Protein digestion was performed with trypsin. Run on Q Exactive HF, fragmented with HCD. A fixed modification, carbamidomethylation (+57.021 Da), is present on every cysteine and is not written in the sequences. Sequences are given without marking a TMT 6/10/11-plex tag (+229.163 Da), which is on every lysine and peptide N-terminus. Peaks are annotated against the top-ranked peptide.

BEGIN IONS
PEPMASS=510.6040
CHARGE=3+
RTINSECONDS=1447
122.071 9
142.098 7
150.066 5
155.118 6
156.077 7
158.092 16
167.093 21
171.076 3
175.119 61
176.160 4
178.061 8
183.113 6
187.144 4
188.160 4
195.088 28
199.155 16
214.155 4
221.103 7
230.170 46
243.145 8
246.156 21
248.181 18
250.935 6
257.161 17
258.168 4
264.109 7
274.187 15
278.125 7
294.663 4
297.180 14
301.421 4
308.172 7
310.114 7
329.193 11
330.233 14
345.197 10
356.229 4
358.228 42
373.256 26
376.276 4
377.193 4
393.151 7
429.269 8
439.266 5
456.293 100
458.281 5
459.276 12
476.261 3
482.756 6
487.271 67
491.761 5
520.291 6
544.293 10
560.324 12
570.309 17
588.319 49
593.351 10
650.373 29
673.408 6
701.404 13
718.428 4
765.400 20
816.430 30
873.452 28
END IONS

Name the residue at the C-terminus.
Arginine, i.e. R.

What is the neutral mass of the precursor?
Mass (neutral) 1528.790 Da, computed as (m/z − 1.00728) × 3.

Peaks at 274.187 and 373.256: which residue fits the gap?
The gap is 99.069, which matches valine (V), residue mass 99.068.

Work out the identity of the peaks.
175.119	y1
274.187	y2
373.256	y3
520.291	y4
358.228	b1
487.271	b2
588.319	b3
701.404	b4
816.430	b5
873.452	b6
158.092	y1-17
257.161	y2-17
356.229	y3-17
456.293	y4-64
593.351	y5-64
650.373	y6-64
570.309	b3-18
330.233	a1
459.276	a2
560.324	a3
673.408	a4
765.400	precursor^2
167.093	internal GH-28
195.088	internal GH
310.114	internal DGH
230.170	cleaved tag

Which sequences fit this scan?
QETLDGHM(ox)VVR
Certainty: 0.99